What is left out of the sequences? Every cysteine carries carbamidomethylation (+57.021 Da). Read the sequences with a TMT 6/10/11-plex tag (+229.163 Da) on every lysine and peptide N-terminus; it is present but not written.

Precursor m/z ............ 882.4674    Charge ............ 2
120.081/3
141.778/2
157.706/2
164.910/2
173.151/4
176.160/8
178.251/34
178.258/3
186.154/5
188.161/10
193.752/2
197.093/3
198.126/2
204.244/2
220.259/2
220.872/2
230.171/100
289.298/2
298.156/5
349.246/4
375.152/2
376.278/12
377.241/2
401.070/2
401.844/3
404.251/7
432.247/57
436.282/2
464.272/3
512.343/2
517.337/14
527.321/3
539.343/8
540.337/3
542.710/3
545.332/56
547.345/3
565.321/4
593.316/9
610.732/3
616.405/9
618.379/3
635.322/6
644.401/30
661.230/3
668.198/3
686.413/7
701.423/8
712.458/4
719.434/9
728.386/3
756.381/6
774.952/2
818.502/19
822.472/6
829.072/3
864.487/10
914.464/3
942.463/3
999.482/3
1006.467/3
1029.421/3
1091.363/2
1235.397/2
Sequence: FSEYWGFAGNK
Estimated probability: 90%
Theoretical neutral mass: 1762.9085 Da | Mass error: +6.7 ppm | Matched intensity: 31% | Cleavages seen: 9 of 10 | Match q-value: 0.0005 | Protein: Metal-dependent carboxypeptidase (Dhaf_2889, B8FXJ3) | Location: 144-154 | Taxon: Desulfitobacterium hafniense | Precursor neutral mass: 1762.920 Da | Residues whose order the peaks leave open: G9-N10
Fragment assignments: tag ion 230.17 | y1 376.28 | b3 593.32 | b4 756.38 | y6 822.47 | a1 349.25 | a3 565.32 | b2 464.27 | y4 618.38 | b5 942.46 | y3 547.35 | a5 914.46 | b6 999.48 | a4 728.39 | imm(F) 120.08 | a2 436.28 | b1 377.24

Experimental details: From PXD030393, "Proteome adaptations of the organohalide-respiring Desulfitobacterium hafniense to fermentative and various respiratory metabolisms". Organism(s): Desulfitobacterium hafniense DCB-2. Recorded for this sample: strain: DCB-2; material: cells; extract: OFF-Gel peptide fraction; fraction: 07. The protease here was trypsin. The mass spectrometer used was Orbitrap Fusion Lumos, with HCD as the fragmentation method.